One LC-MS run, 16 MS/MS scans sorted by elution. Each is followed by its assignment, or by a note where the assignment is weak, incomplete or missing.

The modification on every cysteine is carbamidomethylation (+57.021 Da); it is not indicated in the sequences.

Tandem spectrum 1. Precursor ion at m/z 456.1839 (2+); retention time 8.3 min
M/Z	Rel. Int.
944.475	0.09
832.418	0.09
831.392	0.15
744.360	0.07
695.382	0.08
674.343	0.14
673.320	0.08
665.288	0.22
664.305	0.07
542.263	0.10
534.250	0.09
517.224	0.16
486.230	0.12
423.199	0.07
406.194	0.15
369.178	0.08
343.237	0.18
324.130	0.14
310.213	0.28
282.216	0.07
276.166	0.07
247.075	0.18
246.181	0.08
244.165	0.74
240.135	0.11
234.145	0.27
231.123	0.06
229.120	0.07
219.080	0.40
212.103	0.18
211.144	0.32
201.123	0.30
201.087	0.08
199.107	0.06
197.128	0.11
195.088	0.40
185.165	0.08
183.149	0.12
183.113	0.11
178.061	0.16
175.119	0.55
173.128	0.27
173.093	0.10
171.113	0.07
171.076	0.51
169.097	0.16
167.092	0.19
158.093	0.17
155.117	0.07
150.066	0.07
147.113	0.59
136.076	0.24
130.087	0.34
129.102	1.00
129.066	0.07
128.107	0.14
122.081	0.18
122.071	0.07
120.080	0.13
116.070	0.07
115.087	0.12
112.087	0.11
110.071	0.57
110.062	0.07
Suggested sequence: DMMQGN(+0.98)SK
Reliability: very likely, 95%
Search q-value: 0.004
Ions assigned:
- 129.102: y1-18
- 147.113: y1
- 195.088: y4-17(2+)
- 219.080: a2
- 130.087: y1-17
- 234.145: y2
- 665.288: y6
- 247.075: b2
- 517.224: y5-17
- 406.194: y4
- 534.250: y5

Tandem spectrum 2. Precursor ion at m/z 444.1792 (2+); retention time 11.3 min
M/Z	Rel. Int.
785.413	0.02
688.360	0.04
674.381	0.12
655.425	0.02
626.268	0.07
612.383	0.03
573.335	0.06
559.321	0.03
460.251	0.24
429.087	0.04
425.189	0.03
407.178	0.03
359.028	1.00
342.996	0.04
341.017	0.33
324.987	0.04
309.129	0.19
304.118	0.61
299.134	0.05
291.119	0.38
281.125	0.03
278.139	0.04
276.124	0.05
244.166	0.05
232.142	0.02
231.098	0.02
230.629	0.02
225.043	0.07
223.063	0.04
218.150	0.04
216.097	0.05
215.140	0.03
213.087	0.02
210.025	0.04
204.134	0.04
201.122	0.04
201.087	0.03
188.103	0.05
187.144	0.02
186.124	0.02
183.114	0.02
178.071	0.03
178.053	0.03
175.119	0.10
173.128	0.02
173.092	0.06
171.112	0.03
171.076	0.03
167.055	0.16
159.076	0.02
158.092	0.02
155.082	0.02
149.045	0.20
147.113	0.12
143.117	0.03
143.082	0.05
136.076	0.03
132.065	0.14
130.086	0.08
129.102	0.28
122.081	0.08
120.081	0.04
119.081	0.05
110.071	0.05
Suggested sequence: TCSFCGR
Reliability: long shot, 30%
Ions assigned:
- 175.119: y1
- 626.268: y5
- 120.081: immonium F
- 232.142: y2
- 158.092: y1-17

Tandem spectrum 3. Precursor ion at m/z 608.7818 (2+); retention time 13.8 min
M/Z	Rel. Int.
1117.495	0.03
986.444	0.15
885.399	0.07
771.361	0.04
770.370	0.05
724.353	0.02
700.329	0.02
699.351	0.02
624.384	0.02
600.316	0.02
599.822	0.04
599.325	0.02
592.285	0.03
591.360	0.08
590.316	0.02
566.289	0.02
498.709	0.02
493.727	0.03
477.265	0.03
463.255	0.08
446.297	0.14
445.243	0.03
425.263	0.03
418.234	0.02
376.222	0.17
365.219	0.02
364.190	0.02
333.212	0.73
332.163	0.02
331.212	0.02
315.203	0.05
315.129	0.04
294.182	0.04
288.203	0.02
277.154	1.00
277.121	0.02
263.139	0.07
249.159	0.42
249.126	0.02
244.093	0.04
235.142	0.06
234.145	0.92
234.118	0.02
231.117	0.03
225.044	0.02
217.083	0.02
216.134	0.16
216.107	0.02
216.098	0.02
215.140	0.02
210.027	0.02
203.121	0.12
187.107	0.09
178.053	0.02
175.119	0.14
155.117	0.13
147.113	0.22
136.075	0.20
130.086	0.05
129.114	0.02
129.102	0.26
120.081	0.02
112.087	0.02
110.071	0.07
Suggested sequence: VMTNACN(+0.98)HLR
Reliability: toss-up, 55%
Next best: VMTN(+0.98)ACNHLR (long shot, 35%)
Ions assigned under the best match:
- 986.444: y8
- 175.119: y1
- 203.121: a2
- 110.071: immonium H
- 885.399: y7
- 771.361: y6
- 231.117: b2
- 425.263: y3
- 1117.495: y9
- 493.727: y8(2+)
- 332.163: b3
- 129.114: immonium R
- 112.087: immonium R-17
- 288.203: y2

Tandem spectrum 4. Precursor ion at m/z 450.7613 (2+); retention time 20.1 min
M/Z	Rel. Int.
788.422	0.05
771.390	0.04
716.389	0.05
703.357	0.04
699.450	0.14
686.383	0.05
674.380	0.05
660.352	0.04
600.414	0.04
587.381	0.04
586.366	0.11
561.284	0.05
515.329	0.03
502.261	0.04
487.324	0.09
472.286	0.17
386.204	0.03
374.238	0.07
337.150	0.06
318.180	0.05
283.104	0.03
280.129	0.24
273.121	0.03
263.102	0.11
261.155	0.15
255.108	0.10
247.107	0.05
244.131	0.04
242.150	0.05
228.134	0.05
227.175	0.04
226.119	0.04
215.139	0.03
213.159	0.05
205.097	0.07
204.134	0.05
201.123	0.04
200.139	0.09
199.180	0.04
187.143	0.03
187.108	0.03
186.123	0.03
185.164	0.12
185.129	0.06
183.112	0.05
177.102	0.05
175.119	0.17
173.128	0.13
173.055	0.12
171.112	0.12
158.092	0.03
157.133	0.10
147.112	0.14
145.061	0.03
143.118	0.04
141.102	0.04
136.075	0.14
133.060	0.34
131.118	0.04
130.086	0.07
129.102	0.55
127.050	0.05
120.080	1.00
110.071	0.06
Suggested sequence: GN(+0.98)GAILINK
Reliability: very likely, 90%
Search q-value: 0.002
Ions assigned:
- 129.102: y1-18
- 261.155: y2
- 147.112: y1
- 173.055: b2
- 487.324: y4
- 374.238: y3
- 130.086: y1-17
- 244.131: y2-17
- 145.061: a2
- 283.104: b4-18

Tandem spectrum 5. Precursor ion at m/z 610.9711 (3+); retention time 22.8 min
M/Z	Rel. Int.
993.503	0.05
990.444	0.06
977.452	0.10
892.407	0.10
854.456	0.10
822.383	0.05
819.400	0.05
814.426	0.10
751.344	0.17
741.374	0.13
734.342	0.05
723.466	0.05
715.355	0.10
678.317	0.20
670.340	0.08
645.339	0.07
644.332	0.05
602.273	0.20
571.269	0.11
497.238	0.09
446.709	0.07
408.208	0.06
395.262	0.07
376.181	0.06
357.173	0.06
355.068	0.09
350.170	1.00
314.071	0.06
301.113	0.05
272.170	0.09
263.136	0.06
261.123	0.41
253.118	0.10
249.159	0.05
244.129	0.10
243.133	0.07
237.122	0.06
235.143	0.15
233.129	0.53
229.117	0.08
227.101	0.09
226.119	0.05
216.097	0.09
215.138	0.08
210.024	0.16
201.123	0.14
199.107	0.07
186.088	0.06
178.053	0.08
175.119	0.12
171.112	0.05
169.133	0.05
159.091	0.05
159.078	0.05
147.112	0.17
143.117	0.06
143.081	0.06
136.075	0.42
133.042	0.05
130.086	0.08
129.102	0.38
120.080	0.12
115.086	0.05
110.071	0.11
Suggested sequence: SQAGHVGNPELAVYSSSK
Reliability: very likely, 90%
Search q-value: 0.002
Ions assigned:
- 350.170: internal VYS
- 136.075: immonium Y
- 129.102: y1-18
- 147.112: y1
- 751.344: b8
- 741.374: y7
- 571.269: y5
- 110.071: immonium H
- 854.456: y8
- 216.097: b2
- 670.340: y6
- 130.086: y1-17
- 408.208: y4

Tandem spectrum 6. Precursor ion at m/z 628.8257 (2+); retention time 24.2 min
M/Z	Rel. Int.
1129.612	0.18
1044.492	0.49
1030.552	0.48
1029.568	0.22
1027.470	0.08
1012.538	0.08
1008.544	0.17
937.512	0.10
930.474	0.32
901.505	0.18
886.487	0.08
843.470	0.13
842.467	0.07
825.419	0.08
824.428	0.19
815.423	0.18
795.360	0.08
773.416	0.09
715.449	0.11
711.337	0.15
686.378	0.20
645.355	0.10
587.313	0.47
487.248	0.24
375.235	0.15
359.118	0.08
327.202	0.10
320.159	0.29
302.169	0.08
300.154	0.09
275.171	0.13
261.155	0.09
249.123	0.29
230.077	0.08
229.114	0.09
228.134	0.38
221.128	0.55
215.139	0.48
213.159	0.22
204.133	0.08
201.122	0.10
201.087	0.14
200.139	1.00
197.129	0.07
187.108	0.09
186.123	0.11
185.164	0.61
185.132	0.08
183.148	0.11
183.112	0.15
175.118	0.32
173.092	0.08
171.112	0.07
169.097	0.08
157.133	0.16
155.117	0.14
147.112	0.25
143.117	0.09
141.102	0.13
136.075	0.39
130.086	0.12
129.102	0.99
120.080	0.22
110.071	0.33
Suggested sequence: IVNN(+0.98)EVPDSLR
Reliability: very likely, 90%
Next best: IVN(+0.98)NEVPDSLR (long shot, 5%)
Ions assigned under the best match:
- 185.164: a2
- 1044.492: y9
- 587.313: y5
- 175.118: y1
- 213.159: b2
- 686.378: y6
- 815.423: y7
- 375.235: y3
- 327.202: b3
- 359.118: internal NN(+0.98)E
- 1027.470: y9-17

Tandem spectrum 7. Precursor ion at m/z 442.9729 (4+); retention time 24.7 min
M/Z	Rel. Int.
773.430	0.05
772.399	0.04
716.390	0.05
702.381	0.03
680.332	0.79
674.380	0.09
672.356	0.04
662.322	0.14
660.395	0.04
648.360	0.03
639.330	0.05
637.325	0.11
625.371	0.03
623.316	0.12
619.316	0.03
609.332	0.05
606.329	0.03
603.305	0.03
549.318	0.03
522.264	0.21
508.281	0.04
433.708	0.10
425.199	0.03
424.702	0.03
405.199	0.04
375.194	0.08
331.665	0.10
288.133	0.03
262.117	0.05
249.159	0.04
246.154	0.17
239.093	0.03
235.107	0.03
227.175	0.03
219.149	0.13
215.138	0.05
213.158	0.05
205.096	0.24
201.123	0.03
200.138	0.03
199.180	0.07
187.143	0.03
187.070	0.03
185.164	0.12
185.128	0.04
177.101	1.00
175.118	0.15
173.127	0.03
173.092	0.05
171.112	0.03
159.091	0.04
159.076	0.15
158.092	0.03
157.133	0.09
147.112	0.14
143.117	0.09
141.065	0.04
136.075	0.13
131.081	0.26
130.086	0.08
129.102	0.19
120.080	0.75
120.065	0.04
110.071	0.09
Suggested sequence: SAEGEDEQKAVEHLVK
Reliability: toss-up, 55%
Ions assigned:
- 131.081: a2
- 129.102: y1-18
- 159.076: b2
- 147.112: y1
- 110.071: immonium H
- 130.086: y1-17
- 141.065: b2-18
- 648.360: y11(2+)
- 625.371: y5

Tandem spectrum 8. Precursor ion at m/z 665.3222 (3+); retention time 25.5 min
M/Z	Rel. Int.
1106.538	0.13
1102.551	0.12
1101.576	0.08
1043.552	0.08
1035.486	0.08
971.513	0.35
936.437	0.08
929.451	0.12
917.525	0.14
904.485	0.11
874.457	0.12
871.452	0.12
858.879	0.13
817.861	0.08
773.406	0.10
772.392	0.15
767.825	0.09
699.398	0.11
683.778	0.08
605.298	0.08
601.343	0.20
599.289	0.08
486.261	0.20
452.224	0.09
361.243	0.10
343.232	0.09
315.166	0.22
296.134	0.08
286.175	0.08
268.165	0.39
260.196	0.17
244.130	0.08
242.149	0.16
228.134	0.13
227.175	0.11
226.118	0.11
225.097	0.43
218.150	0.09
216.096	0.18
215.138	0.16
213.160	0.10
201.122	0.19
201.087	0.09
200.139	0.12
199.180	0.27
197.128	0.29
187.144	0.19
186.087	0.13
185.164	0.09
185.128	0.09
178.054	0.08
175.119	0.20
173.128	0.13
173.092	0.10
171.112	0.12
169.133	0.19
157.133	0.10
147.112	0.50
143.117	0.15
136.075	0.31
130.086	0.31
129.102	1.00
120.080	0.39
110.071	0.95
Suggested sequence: HSQVFSTAEDNQPAVTIK plus a sodium ion in place of a proton (+21.982 Da), site not determined
Reliability: toss-up, 40%
Ions assigned:
- 129.102: y1-18
- 110.071: immonium H
- 147.112: y1
- 225.097: b2
- 120.080: immonium F
- 268.165: internal PAV
- 130.086: y1-17
- 315.166: internal SQV
- 260.196: y2
- 858.879: b16-18(2+)
- 361.243: y3
- 452.224: b4
- 767.825: b14(2+)
- 343.232: y3-18
- 683.778: b12(2+)
- 599.289: b5

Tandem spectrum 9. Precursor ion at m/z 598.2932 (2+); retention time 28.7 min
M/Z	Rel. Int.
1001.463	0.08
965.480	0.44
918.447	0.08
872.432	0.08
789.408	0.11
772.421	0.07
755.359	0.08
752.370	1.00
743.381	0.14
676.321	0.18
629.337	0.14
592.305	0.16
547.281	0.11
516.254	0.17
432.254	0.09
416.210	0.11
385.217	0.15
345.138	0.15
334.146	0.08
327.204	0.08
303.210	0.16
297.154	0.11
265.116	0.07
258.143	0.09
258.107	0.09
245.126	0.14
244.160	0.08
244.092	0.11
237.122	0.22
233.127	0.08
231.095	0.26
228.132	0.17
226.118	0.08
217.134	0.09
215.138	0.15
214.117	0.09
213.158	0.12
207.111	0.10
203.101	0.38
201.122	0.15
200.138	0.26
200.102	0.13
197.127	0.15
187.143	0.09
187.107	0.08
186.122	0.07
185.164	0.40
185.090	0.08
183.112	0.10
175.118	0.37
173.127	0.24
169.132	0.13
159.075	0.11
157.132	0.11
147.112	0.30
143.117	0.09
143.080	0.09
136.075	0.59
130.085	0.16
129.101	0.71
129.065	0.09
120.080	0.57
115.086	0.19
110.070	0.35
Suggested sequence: TEGGVPFTMTR
Reliability: toss-up, 55%
Ions assigned:
- 752.370: y6
- 120.080: immonium F
- 965.480: y9
- 203.101: a2
- 175.118: y1
- 231.095: b2
- 345.138: b4
- 244.092: internal EGG
- 214.117: internal GGV

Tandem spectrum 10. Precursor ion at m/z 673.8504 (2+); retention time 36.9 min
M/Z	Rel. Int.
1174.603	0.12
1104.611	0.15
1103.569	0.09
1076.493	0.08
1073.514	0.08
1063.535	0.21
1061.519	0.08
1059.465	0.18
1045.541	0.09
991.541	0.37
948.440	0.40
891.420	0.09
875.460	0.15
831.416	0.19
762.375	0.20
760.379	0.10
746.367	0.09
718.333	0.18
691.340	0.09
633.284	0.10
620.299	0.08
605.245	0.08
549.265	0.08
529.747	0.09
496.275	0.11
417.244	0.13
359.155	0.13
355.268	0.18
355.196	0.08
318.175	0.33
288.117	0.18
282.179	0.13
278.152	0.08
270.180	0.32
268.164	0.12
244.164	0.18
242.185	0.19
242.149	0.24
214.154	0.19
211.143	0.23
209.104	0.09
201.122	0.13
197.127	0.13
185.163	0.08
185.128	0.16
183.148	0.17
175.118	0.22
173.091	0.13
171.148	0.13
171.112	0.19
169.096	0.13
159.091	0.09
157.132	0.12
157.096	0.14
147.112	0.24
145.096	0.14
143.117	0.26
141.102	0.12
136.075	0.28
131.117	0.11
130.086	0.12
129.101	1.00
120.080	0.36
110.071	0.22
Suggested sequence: GVIQGMDDLVGGGK as its M+1 isotope
Reliability: very likely, 90%
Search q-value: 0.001
Ions assigned:
- 129.101: a2
- 948.440: y10
- 318.175: y4
- 270.180: b3
- 147.112: y1
- 242.185: a3
- 1059.465: y11-17
- 157.096: b2
- 417.244: y5
- 130.086: y1-17
- 760.379: y8
- 529.747: y11-18(2+)
- 891.420: y9
- 1076.493: y11

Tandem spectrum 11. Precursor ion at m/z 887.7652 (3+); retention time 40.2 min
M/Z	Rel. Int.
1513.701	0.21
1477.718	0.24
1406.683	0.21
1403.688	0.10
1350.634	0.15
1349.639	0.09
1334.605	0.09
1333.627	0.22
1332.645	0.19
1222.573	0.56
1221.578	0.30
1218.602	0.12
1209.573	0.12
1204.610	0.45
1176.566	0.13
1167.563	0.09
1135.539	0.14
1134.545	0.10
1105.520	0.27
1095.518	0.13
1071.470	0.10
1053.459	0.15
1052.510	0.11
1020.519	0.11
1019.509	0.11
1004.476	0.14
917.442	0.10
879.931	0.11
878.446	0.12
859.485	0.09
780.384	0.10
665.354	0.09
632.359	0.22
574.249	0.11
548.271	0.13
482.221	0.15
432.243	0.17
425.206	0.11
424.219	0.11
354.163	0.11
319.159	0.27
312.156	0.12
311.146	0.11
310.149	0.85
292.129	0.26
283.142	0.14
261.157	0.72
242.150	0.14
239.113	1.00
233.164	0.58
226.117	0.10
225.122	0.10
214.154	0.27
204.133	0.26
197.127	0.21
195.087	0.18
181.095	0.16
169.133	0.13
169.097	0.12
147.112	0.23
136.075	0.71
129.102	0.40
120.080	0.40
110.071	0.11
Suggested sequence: unknown

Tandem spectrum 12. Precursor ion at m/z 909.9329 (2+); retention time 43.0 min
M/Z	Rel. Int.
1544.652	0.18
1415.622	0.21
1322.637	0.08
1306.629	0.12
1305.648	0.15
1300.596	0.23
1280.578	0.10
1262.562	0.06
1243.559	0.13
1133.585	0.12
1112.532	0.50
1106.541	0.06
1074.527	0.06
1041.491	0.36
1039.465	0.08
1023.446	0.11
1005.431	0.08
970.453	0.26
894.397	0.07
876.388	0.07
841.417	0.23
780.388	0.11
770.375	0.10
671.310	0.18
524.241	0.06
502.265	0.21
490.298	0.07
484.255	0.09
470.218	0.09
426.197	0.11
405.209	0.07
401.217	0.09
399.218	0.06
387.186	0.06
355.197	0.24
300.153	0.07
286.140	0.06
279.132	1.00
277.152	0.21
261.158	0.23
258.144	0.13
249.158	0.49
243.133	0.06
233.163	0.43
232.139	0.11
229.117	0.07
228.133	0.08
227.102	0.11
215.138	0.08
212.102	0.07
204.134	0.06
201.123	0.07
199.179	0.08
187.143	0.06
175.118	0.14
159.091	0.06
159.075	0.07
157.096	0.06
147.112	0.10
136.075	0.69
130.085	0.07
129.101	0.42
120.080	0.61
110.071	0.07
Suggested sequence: FLTGVEYNDPEKFPY
Reliability: toss-up, 45%
Ions assigned:
- 279.132: y2
- 136.075: immonium Y
- 120.080: immonium F
- 233.163: a2
- 355.197: internal PEK
- 261.158: b2
- 502.265: internal PEKF
- 258.144: internal TGV
- 780.388: y6
- 426.197: y3
- 401.217: b4-18
- 470.218: internal DPEK
- 1039.465: b9
- 405.209: internal EKF
- 387.186: internal TGVE
- 286.140: internal GVE

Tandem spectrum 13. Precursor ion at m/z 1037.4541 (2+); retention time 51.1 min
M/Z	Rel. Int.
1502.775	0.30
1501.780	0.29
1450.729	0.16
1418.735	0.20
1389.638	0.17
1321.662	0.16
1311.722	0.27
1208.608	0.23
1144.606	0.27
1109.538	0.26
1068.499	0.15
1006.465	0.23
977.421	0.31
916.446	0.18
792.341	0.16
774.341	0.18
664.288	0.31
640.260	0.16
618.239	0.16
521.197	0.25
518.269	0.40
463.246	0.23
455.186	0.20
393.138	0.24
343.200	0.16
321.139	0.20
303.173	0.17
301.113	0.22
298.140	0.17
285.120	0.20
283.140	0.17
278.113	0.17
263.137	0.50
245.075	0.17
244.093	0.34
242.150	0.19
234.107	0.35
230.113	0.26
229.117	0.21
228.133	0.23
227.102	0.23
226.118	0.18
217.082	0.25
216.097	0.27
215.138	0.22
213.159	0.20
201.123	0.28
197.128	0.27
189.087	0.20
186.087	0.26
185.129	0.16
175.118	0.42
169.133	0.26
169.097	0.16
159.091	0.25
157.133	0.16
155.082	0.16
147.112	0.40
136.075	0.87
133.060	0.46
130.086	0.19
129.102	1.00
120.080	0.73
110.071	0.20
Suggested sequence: YNDQFVTDWLQGGAGTSTN
Reliability: very likely, 85%
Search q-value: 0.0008
Ions assigned:
- 136.075: immonium Y
- 120.080: immonium F
- 133.060: y1
- 234.107: y2
- 664.288: y8
- 216.097: y2-18
- 186.087: internal GGA
- 230.113: internal AGT
- 159.091: immonium W
- 217.082: y2-17
- 521.197: b4
- 393.138: b3
- 321.139: y3
- 774.341: y9-18
- 278.113: b2
- 1389.638: y14-17
- 792.341: y9

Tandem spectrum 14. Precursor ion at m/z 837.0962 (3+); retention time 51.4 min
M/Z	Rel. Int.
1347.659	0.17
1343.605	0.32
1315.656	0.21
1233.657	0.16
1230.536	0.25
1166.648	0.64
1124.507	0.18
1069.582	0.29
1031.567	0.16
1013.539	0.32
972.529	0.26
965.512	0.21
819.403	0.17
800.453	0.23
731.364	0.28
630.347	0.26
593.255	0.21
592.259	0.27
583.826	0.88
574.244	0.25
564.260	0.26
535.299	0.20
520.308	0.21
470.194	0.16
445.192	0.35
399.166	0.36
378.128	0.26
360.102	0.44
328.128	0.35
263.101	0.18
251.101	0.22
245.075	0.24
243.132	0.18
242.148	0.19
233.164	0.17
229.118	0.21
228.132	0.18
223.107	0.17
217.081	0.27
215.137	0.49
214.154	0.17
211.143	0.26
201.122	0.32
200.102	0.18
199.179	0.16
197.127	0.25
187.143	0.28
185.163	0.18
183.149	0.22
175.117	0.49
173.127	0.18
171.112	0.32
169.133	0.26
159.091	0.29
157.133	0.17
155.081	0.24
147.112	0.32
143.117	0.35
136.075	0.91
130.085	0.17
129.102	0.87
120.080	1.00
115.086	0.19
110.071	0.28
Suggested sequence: DEDYVTALEHGLPPTAGLGIGIDR
Reliability: very likely, 90%
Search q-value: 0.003
Ions assigned:
- 136.075: immonium Y
- 583.826: y12(2+)
- 1166.648: y12
- 175.117: y1
- 360.102: b3
- 1343.605: b12
- 1069.582: y11
- 110.071: immonium H
- 217.081: a2
- 630.347: y6
- 972.529: y10
- 1230.536: b11
- 245.075: b2
- 800.453: y8
- 535.299: y11(2+)
- 242.148: internal AGL
- 228.132: internal GLG

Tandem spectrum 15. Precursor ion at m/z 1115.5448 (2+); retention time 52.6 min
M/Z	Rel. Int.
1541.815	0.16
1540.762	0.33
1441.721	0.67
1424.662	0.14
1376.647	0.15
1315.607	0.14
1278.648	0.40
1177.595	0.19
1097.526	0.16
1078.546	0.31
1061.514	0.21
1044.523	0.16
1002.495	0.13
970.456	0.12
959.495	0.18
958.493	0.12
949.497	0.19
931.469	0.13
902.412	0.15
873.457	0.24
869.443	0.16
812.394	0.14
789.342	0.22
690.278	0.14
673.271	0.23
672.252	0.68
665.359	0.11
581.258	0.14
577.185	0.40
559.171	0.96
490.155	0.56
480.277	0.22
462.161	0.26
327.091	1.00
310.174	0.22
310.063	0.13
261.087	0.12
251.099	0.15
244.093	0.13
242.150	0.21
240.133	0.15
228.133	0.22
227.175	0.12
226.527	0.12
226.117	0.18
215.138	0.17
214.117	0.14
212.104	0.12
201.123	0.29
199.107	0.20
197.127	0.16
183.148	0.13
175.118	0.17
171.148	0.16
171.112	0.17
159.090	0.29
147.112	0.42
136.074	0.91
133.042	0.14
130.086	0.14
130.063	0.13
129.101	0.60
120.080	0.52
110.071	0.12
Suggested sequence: NN(-17.03)DYSLVYTVENNQLGLYK
Reliability: long shot, 35%
Next best: N(-17.03)NDYSLVYTVENNQLGLYK (long shot, 35%)
Ions assigned under the best match:
- 327.091: b3
- 559.171: b5-18
- 136.074: immonium Y
- 672.252: b6-18
- 1441.721: y12
- 129.101: y1-18
- 490.155: b4
- 147.112: y1
- 1278.648: y11
- 577.185: b5
- 1078.546: y9
- 201.123: internal SL
- 462.161: a4
- 310.174: y2
- 789.342: b7
- 480.277: y4
- 1061.514: y9-17
- 242.150: internal QL
- 949.497: y8
- 171.112: internal LG
- 251.099: internal YS
- 130.086: y1-17
- 690.278: b6
- 310.063: b3-17
- 244.093: internal EN

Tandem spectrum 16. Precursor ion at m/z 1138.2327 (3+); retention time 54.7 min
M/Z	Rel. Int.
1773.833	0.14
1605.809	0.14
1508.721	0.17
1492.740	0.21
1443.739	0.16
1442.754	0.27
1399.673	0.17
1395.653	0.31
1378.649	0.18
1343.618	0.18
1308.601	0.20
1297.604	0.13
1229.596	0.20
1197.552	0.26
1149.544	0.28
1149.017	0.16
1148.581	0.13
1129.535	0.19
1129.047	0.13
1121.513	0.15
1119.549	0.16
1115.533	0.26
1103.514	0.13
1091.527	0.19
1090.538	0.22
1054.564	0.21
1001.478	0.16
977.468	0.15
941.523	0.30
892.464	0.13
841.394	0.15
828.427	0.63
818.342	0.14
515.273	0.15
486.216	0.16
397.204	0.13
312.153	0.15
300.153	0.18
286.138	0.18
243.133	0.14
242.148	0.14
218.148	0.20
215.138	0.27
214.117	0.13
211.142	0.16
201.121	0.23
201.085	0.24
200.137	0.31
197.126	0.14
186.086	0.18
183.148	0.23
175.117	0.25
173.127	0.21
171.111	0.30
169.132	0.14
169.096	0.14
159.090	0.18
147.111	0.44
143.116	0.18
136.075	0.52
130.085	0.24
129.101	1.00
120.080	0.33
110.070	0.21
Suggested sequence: SIAKDVLGTDDPAEVQTYLSDWDKFNDVAAK as its M+1 isotope
Reliability: toss-up, 45%
Next best: SIAKDVLGTDDPAEVQ(+0.98)TYLSDWDKFNDVAAK (toss-up, 45%)
Ions assigned under the best match:
- 129.101: y1-18
- 136.075: immonium Y
- 147.111: y1
- 120.080: immonium F
- 200.137: y2-18
- 1395.653: y12
- 1115.533: b11
- 1197.552: y21-18(2+)
- 130.085: y1-17
- 201.121: b2
- 173.127: a2
- 218.148: y2
- 1308.601: y11
- 1091.527: y19-18(2+)
- 286.138: internal DVA
- 1378.649: y12-17
- 300.153: y6-18(2+)
- 159.090: immonium W
- 1399.673: y25(2+)
- 1508.721: y13
- 515.273: b5
- 242.148: internal VAA
- 243.133: y5-18(2+)
- 892.464: y8
- 397.204: internal PAEV

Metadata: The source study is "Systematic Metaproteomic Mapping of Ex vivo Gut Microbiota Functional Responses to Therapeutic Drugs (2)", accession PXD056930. The study tests how 312 therapeutic compounds affect the metaproteomes of six ex vivo cultured human gut microbiota, looking at functional redundancy and antimicrobial resistance proteins. This deposit holds two label-free runs from the drug-screen plates. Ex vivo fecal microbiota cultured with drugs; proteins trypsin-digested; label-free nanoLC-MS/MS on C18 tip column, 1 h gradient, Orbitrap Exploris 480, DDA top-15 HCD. Sample details: organism: human gut metagenome; material: feces (ex vivo cultured gut microbiota). Proteolytic enzyme: trypsin. Peptides were fragmented with HCD and the spectra were recorded on Orbitrap Exploris 480.